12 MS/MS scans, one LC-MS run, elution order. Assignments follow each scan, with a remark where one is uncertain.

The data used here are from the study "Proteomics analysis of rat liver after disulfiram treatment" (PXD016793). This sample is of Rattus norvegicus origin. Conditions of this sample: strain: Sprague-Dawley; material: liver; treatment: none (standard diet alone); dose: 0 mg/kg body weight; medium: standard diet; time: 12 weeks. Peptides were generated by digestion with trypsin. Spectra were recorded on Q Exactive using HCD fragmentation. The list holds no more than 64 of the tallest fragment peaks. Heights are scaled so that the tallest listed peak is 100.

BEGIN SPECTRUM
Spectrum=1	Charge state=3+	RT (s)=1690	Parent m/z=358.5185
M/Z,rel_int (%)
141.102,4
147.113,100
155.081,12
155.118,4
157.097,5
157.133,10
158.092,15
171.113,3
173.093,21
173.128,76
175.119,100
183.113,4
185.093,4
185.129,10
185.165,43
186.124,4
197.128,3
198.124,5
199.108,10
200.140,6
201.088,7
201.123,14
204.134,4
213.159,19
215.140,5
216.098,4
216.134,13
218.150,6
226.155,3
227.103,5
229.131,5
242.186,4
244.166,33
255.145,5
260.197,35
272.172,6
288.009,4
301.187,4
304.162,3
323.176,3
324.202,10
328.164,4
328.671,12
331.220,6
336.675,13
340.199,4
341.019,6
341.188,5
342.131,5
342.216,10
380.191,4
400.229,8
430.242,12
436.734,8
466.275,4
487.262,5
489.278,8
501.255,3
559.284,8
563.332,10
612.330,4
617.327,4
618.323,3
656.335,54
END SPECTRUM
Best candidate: AELSPEDRR with an M+1 precursor (confident, 99%)
Intensity explained: 22%
Cleavages seen: 6 of 8
Source protein: Coiled-coil domain-containing protein 167 (Ccdc167, A0ABK0M027)
Species: Rattus norvegicus
Observed mass: 1072.534 Da (M+1 peak)
Fragment annotation:
y1	175.119
a2	173.093
y1-NH3	158.092
y5²⁺	336.675
y7²⁺	436.734
b2	201.088
y2	331.220
PED internal	342.131
y6²⁺	380.191
y5-NH3²⁺	328.164
y8²⁺	501.255

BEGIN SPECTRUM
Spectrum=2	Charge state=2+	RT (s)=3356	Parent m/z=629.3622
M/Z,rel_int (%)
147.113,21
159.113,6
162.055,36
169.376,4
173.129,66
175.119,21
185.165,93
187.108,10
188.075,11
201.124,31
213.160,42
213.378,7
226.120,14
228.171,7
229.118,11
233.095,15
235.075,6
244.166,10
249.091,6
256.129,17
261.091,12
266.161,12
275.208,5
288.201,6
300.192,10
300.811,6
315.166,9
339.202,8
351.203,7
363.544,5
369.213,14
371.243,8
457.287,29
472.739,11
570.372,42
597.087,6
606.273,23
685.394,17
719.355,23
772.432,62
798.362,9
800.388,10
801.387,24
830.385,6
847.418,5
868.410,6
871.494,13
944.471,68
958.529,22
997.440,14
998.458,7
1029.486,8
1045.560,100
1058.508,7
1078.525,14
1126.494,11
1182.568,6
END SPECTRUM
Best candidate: LVSSVSDLPK(cam)R (leaning, 75%); or something unlisted (doubtful, 25%)
Observed mass: 1256.710 Da
Fragment annotation:
y9	1045.560
a2	185.165
y6	772.432
y4	570.372
b2	213.160
DL-CO internal	201.124
y3	457.287
y8	958.529
y1	175.119
y5	685.394
b4-H2O	369.213
y7	871.494
DL internal	229.118
VS internal	187.108
b3	300.192
VS-CO internal	159.113

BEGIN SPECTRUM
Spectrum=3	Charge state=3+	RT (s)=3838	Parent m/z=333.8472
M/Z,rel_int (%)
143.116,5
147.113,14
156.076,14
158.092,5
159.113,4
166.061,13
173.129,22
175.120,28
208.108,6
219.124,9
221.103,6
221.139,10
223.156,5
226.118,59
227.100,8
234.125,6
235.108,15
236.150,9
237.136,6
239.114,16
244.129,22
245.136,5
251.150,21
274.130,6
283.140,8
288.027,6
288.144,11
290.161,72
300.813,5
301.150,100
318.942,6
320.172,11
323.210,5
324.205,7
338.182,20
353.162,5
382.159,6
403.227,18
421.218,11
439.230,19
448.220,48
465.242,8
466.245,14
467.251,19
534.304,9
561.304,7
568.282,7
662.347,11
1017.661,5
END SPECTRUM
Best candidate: SIHTLFGD(-h2o)K (leaning, 75%); or SLHTLFGD(-h2o)K (doubtful, 10%)
Observed mass: 998.520 Da
Fragment annotation for the leading candidate:
y3	301.150
y2-H2O	226.118
y4	448.220
a2	173.129
y2	244.129
IH internal	251.150
b3	338.182
b4	439.230
HT internal	239.114
y1	147.113
b4-H2O	421.218
b3-H2O	320.172
y6	662.347
b5-H2O	534.304
y3-H2O	283.140
y2-NH3	227.100
y5	561.304
HT-H2O internal	221.103
IH-CO internal	223.156

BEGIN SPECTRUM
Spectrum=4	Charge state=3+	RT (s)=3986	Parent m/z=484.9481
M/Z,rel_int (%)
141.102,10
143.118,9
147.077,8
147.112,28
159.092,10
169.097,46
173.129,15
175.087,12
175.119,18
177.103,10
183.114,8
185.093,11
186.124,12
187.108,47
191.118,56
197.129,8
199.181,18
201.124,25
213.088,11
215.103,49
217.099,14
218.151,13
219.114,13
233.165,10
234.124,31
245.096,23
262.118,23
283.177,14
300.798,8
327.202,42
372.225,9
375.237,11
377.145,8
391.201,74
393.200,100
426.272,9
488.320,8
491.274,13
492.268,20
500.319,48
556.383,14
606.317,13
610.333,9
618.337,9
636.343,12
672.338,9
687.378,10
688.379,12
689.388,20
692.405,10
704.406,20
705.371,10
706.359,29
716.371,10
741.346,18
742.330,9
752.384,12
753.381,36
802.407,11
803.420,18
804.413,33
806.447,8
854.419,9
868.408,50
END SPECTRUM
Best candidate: LQHGSILGFPK(cam)AK (doubtful, 35%); or something unlisted (leaning, 65%)
Observed mass: 1451.822 Da
Fragment annotation:
y4	500.319
y1	147.112
y2-NH3	201.124
y6	704.406
y2	218.151
b6	636.343
y6-NH3	687.378
b8	806.447

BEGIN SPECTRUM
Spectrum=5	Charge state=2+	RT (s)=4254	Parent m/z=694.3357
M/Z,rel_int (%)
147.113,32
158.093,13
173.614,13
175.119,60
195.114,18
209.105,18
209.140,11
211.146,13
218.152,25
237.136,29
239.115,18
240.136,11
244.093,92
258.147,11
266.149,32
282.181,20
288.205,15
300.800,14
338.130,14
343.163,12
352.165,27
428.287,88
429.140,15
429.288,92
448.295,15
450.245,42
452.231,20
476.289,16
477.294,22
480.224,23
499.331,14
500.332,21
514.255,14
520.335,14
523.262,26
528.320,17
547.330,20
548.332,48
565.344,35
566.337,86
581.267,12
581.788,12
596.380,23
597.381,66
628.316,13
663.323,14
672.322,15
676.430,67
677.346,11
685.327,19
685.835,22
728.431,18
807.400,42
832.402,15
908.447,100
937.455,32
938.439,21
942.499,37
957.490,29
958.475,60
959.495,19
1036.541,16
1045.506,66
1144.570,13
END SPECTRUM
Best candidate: N(deam)QVHTLEDFQR (leaning, 65%); or NQ(deam)VHTLEDFQR (doubtful, 35%)
Source protein: 3-hydroxyacyl-CoA dehydrogenase type-2 (Hsd17b10, O70351)
Species: Rattus norvegicus
Observed mass: 1386.657 Da
Fragment annotation for the leading candidate:
y7	908.447
b2	244.093
y8	1045.506
y1	175.119
y3	450.245
y6	807.400
y8²⁺	523.262
b4	480.224
parent-H2O²⁺ M+1	685.835
b8	938.439
parent-H2O²⁺	685.327
y8-H2O²⁺	514.255
y1-NH3	158.093
y10-NH3²⁺	628.316
y9	1144.570
b5	581.267
b3	343.163

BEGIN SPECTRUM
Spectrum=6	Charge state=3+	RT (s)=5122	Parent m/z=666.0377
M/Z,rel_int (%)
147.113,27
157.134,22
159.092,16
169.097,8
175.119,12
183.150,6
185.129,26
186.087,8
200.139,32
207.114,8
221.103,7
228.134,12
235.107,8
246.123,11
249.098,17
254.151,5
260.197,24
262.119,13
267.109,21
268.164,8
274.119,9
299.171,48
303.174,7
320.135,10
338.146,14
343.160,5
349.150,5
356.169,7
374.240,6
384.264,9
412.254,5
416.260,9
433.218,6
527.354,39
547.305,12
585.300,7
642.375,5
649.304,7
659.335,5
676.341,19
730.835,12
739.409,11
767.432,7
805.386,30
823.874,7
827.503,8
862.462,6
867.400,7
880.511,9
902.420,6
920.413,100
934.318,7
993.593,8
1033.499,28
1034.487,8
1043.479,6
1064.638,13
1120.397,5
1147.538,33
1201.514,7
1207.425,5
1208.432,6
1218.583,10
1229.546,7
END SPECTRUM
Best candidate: K(cam)VINAFNDGLKHLDNLK (doubtful, 20%); or (cam)-KVINAFNDGLKHLDNLK (doubtful, 15%); or something unlisted (leaning, 65%)
Observed mass: 1995.091 Da
Fragment annotation for the leading candidate:
y1	147.113
y2	260.197
y6	739.409
b2-NH3	268.164
y3	374.240

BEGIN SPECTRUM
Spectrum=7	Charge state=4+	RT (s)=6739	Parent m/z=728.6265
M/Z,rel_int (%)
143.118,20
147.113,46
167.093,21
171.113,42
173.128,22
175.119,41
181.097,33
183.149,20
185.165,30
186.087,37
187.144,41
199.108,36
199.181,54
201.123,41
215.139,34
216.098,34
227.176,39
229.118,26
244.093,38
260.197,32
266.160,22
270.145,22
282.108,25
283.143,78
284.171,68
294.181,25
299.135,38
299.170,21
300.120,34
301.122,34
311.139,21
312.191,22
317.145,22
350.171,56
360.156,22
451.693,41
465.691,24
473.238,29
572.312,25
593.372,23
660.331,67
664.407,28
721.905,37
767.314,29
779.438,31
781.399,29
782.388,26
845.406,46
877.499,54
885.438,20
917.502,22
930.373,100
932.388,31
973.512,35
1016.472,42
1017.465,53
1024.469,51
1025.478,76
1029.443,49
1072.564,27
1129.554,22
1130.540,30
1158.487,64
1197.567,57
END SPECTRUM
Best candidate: VM(ox)DHPGNYVEPTIVTGLVH(cam)DAPIVHK (doubtful, 25%); or VMDHP(ox)GNYVEPTIVTGLVH(cam)DAPIVHK (doubtful, 15%); or something unlisted (tentative, 60%)
Observed mass: 2910.477 Da
Fragment annotation for the leading candidate:
b8	930.373
y2	284.171
b10	1158.487
y16²⁺	877.499
b9	1029.443
y1	147.113
y13²⁺	721.905
y8	973.512
y7	779.438
b7	767.314
y6	664.407
PTI-H2O internal	294.181
b8²⁺	465.691
y5	593.372
PTI internal	312.191
y2-H2O	266.160

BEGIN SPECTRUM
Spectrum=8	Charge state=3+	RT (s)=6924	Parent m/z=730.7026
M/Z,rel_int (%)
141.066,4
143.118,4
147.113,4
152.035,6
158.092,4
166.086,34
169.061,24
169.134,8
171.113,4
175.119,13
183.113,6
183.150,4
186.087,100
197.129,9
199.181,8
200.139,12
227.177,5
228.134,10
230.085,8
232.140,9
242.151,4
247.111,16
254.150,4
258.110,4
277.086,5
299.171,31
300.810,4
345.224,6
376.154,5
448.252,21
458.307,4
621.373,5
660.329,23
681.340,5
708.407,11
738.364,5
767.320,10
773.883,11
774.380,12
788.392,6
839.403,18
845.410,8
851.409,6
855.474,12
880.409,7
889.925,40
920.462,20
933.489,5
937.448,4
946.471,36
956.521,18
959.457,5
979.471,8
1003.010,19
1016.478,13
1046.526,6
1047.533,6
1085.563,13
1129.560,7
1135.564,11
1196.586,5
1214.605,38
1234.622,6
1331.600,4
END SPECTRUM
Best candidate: not identified
Observed mass: 2189.086 Da

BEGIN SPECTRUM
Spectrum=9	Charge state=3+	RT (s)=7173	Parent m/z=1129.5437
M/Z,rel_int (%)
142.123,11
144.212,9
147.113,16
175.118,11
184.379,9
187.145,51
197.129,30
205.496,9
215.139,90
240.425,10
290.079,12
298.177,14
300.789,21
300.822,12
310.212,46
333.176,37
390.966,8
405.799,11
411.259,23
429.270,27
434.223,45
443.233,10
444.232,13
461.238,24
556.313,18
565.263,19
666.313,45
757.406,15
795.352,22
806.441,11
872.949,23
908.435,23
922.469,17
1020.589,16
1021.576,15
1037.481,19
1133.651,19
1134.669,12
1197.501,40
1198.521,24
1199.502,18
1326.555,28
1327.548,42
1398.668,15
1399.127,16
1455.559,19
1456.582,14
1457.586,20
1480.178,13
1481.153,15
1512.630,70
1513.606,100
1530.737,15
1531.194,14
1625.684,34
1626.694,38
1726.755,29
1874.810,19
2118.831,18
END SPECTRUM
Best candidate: LTITYGSK(cam)VIHNEFTLGEEC(cam)ELETMTGEK (leaning, 65%); or LTITYGSKVIH(cam)NEFTLGEEC(cam)ELETMTGEK (doubtful, 5%); or something unlisted (doubtful, 30%)
Observed mass: 3385.609 Da
Fragment annotation for the leading candidate:
b2	215.139
y13	1512.630
a2	187.145
b3-H2O	310.212
y6	666.313
y4	434.223
y11 M+1	1327.548
y10	1197.501
y14 M+1	1626.694
y3	333.176
y14	1625.684
b2-H2O	197.129
y15	1726.755
y11	1326.555
b4	429.270
y8	908.435
b15-NH3²⁺	872.949
b4-H2O	411.259
y7	795.352
y5	565.263
y9	1037.481
b10	1133.651
y1	147.113
b9	1020.589
b13²⁺	757.406
EC(cam) internal	290.079

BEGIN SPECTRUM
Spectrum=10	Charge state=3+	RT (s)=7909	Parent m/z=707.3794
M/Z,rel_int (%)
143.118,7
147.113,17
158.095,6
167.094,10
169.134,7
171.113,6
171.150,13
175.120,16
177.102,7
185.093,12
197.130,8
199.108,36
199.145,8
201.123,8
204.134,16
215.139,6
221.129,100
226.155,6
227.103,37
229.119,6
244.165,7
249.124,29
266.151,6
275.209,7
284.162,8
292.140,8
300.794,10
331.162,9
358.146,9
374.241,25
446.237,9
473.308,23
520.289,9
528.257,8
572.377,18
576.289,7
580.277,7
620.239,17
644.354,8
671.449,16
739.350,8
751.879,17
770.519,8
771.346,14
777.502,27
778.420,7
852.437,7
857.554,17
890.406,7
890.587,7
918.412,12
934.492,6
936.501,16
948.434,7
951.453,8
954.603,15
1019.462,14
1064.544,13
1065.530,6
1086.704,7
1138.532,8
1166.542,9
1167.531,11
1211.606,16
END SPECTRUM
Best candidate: TFYGLH(cam)QDFPSVVVVGLGK (leaning, 65%); or something unlisted (doubtful, 35%)
Observed mass: 2119.116 Da
Fragment annotation:
a2	221.129
b2	249.124
y4	374.241
y5	473.308
y6	572.377
y1	147.113
y9	857.554
y17²⁺	936.501
y2	204.134
y7	671.449
y10	954.603
b8	1019.462
b9	1166.542
y8	770.519
PSV internal	284.162
a9	1138.532
YGLH(cam) internal	528.257
PSV-H2O internal	266.151

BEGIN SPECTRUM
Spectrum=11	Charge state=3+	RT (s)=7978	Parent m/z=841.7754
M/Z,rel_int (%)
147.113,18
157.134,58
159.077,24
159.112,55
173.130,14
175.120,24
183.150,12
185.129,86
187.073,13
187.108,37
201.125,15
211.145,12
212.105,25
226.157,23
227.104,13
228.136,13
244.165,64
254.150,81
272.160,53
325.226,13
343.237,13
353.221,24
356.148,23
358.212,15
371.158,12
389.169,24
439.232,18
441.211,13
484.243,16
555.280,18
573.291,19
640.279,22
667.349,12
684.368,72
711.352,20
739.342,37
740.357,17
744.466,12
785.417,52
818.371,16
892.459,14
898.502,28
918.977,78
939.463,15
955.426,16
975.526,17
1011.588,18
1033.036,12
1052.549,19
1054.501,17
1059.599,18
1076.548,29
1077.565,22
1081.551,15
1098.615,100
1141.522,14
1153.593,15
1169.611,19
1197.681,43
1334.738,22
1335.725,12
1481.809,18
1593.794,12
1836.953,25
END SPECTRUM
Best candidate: IASVSDIPEEFHVSLLTPTQNPK with an M+1 precursor (confident, 99%)
Intensity explained: 77%
Cleavages seen: 17 of 22
Source protein: Aldehyde oxidase 3 (Aox3, Q5QE80)
Species: Rattus norvegicus
Observed mass: 2522.304 Da (M+1 peak)
Fragment annotation:
y10	1098.615
b2	185.129
b3-H2O	254.150
y16²⁺	918.977
y6	684.368
y2	244.165
a2	157.134
SV-CO internal	159.112
b3	272.160
y7	785.417
y11	1197.681
PEEFHV internal	739.342
SV internal	187.108
y19²⁺	1076.548
y8	898.502
y16	1836.953
NP internal	212.105
AS internal	159.077
SVSD internal	389.169
b4-H2O	353.221
y2-H2O	226.157
PEE internal	356.148
y12	1334.738
b6	573.291
y21²⁺	1169.611
y13	1481.809
y1	147.113
b6-H2O	555.280
y9	1011.588
y17²⁺	975.526
y3	358.212
SL internal	201.125
SL-CO internal	173.130
PE internal	227.104
PTQN internal	441.211
IP-CO internal	183.150
IP internal	211.145
y6-NH3	667.349
y18²⁺	1033.036

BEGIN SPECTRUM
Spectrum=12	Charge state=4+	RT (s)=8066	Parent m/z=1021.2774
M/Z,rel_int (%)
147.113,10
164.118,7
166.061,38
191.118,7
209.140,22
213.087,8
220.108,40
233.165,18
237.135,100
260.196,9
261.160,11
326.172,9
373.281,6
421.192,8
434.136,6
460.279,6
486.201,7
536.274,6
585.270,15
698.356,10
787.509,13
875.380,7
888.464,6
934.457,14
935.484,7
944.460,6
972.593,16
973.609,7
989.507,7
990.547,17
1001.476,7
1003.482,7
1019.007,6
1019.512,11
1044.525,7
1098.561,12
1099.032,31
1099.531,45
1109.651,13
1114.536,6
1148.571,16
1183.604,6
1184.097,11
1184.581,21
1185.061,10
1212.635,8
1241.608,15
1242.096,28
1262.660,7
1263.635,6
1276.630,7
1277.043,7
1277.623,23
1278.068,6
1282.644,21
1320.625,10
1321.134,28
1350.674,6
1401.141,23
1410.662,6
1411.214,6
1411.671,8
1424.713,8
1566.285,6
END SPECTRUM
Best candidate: VHPDLC(cam)VIW(ox)VDAHTDINTPLTTSSGNLHGQPVAFLLK (doubtful, 30%); or VHP(ox)DLC(cam)VIWVDAHTDINTPLTTSSGNLHGQPVAFLLK (doubtful, 5%); or something unlisted (leaning, 65%)
Observed mass: 4081.080 Da
Fragment annotation for the leading candidate:
b2	237.135
a2	209.140
y35³⁺	1282.644
y19²⁺	990.547
b20-NH3²⁺	1148.571
y9	972.593
PDLC(cam)V internal	585.270
y7	787.509
y10	1109.651
y1	147.113
PDLC(cam)VI internal	698.356
y2	260.196
PDL internal	326.172
PDLC(cam) internal	486.201
b17²⁺	1001.476
y24²⁺	1262.660
b16²⁺	944.460
y29-NH3²⁺	1566.285
b11	1350.674
y3	373.281